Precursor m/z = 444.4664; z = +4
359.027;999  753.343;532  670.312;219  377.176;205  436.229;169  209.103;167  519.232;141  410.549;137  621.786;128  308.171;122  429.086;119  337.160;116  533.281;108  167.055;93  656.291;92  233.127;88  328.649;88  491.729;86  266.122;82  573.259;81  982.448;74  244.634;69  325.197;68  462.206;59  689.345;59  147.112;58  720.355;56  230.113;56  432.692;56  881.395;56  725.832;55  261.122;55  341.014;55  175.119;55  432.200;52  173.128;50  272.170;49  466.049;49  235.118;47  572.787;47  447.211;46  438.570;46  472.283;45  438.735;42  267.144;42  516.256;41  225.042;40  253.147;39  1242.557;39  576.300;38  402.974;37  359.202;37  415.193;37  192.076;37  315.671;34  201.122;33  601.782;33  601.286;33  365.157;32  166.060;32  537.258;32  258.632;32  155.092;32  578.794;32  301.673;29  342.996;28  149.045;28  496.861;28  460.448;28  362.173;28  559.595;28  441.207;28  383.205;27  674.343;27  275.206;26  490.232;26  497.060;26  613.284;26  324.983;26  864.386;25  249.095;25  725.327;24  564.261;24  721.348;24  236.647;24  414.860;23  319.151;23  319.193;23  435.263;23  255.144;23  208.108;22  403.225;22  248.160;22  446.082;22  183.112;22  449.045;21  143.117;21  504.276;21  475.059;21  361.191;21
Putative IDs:
#1 VAHQPPYTQPHC[+57.0215]SPR (99%)
Calculated mass: 1773.8369 Da
Precursor mass error: -0.2 ppm
Backbone bonds with an ion: 12 of 14
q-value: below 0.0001
Protein: Erbin (ERBIN, Q96RT1)
Location: 1298-1312
Taxon: Homo sapiens
Neutral mass: 1773.836 Da
Order taken from the database: V1-H3
Fragment annotation: 143.12 -> a(2); 175.12 -> y(1); 209.10 -> AH internal; 230.11 -> TQ internal; 233.13 -> PY-28 internal; 235.12 -> PH internal; 255.14 -> y(2)-17; 258.63 -> b(5)-17^2+; 261.12 -> PY internal; 266.12 -> HQ internal; 267.14 -> b(5)^2+; 272.17 -> y(2); 308.17 -> b(3); 315.67 -> b(6)^2+; 328.65 -> y(5)^2+; 337.16 -> AHQ internal; 359.20 -> y(3); 362.17 -> PYT internal; 377.18 -> y(6)^2+; 414.86 -> y(10)^3+; 432.20 -> y(7)-18^2+; 432.69 -> y(7)-17^2+; 436.23 -> b(4); 441.21 -> y(7)^2+; 447.21 -> y(11)^3+; 491.73 -> y(8)^2+; 516.26 -> b(5)-17; 519.23 -> y(4); 533.28 -> b(5); 573.26 -> y(9)^2+; 621.79 -> y(10)^2+; 656.29 -> y(5); 670.31 -> y(11)^2+; 725.83 -> y(12)-17^2+; 753.34 -> y(6); 881.40 -> y(7); 982.45 -> y(8); 1242.56 -> y(10)

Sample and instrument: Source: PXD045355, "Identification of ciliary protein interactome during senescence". Sample source (organism): Homo sapiens. Sample conditions: strain: RPTEC/TERT1; material: renal proximal tubular epithelial cells; genotype: APEX2 only; extract: streptavidin enrichment of biotinylated proteins. Enzyme used for proteolysis: trypsin. MS instrument: Q Exactive.